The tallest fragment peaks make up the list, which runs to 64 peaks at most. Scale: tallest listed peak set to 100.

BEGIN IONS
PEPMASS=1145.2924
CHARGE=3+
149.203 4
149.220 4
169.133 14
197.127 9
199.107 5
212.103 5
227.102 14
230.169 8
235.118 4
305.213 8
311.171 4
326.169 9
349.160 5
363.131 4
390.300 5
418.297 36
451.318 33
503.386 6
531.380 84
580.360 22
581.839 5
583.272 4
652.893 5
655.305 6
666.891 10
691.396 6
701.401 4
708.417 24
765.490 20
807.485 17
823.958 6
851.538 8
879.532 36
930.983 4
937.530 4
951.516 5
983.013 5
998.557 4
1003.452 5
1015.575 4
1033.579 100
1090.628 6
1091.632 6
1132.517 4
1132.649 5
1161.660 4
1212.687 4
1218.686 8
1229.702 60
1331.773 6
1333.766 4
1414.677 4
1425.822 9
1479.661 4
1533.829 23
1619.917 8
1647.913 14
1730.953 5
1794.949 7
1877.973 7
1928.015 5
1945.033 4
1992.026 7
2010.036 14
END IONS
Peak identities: 451.318 -> y1+, 580.360 -> y2+, 708.417 -> y3+, 807.485 -> y4+, 1033.579 -> y6+, 1132.649 -> y7+, 1229.702 -> y8+, 1425.822 -> y10+, 418.297 -> b1+, 531.380 -> b2+, 765.490 -> b4+, 879.532 -> b5+, 1090.628 -> b7+, 1161.660 -> b8+, 1218.686 -> b9+, 1331.773 -> b10+, 1533.829 -> b12+, 823.958 -> b13++, 691.396 -> y3-NH3+, 1015.575 -> y6-H2O+, 1877.973 -> b15-NH3+, 1945.033 -> b16-CH4SO+, 1992.026 -> b16-NH3+, 390.300 -> a1+, 503.386 -> a2+, 851.538 -> a5+, 169.133 -> int PV-CO, 197.127 -> int PV, 199.107 -> int PE-CO, 212.103 -> int NP, 227.102 -> int PE, 235.118 -> int PH, 311.171 -> int NPV, 326.169 -> int VPE, 349.160 -> int PHN, 363.131 -> int M[+15.9949]TN, 583.272 -> int PEVQE, 305.213 -> whole tag, 1091.632 -> b7+ 13C
Best match: [+304.2071]-LIPHNPNAGLSDLM[+15.9949]TNPVPVPEVQEK[+304.2071]
P(correct): 0.99
Mods: a TMTpro tag on the N-terminus, oxidation on M14 and a TMTpro tag on K26 | Precursor error: -0.5 ppm | Intensity explained: 81% | Protein: Ryanodine receptor 2 (Ryr2, E9Q401)

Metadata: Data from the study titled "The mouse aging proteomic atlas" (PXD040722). The analysed material came from Mus musculus. The sample: strain: C57BL/6J; genotype: wild type; mixed in run: ages 6, 15, 24 and 30 months. Protease: trypsin. Instrument | Orbitrap Fusion Lumos.